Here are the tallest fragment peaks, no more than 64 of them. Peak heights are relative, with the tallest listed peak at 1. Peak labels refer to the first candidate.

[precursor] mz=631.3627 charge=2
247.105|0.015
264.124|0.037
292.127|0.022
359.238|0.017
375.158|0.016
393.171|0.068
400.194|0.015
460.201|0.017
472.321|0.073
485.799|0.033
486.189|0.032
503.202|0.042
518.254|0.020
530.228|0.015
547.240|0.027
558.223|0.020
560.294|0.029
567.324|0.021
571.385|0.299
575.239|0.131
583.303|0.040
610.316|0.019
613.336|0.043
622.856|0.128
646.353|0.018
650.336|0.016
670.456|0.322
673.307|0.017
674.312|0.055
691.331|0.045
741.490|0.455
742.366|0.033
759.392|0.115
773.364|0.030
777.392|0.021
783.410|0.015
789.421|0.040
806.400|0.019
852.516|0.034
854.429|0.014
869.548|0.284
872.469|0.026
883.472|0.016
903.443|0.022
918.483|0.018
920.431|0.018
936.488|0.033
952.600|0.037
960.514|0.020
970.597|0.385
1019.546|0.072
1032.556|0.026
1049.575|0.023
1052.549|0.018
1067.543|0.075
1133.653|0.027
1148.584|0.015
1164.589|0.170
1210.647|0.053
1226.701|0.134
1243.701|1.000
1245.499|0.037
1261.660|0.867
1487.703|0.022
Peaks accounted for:
mz,ion
359.24,y3 +AIR
472.32,y4 +L
571.39,y5 +V
670.46,y6 +V
741.49,y7 +A
869.55,y8 +Q
970.60,y9 +T
485.80,y9++
1133.65,y10 +Y
567.32,y10++
292.13,b2 +QY
393.17,b3 +T
691.33,b6 +QAV
852.52,y8-NH3
952.60,y9-H2O
375.16,b3-H2O
575.24,b5-NH3
674.31,b6-NH3
773.36,b7-NH3
622.86,precursor-NH3++
Peptide matches:
* QYTQAVVLAIR (prob. 99%)
Modified residues: none; Formula: C57H96N16O16; Theoretical neutral mass: 1260.7190 Da; Mass error: -6.5 ppm; Share of listed intensity explained: 43%; Bonds covered: 8 of 10; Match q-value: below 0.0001; Protein: 26S proteasome regulatory subunit RPN1 (PDIGIT_LOCUS15498, A0A9W4USK7); Precursor neutral mass: 1260.711 Da; Stretches of unproven order: A9-R11

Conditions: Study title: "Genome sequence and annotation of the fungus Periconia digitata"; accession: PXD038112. Sampled organism(s): Periconia digitata. Sample conditions: strain: Y3 (CNCM I-4278); material: mycelium. The peptides result from digestion with trypsin. The data come from timsTOF Pro.